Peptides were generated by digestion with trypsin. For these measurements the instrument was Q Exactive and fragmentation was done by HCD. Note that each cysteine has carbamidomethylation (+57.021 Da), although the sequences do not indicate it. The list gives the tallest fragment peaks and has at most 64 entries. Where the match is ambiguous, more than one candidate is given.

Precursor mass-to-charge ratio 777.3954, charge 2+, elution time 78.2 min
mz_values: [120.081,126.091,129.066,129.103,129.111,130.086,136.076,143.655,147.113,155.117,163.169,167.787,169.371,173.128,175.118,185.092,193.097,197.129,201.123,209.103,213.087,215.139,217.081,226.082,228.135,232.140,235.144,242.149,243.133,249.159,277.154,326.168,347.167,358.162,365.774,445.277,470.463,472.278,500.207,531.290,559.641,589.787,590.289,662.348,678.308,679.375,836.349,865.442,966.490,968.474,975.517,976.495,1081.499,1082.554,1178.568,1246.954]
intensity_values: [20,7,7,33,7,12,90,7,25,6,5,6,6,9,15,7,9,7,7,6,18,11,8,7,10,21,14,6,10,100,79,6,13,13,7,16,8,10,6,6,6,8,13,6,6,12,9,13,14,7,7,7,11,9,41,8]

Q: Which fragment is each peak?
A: 120.081 [immonium F]; 129.103 [y1-H2O]; 130.086 [y1-NH3]; 136.076 [immonium Y]; 147.113 [y1]; 185.092 [internal-PD-CO]; 197.129 [internal-VP]; 213.087 [internal-PD]; 217.081 [internal-DT]; 228.135 [internal-QV]; 249.159 [a2]; 277.154 [b2]; 445.277 [y4]; 589.787 [y11(2+)]; 662.348 [y6-NH3]; 679.375 [y6]; 865.442 [y8]; 966.490 [y9]; 1178.568 [y11]

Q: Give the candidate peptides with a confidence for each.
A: IYVPDTGESFAQVK (almost certain)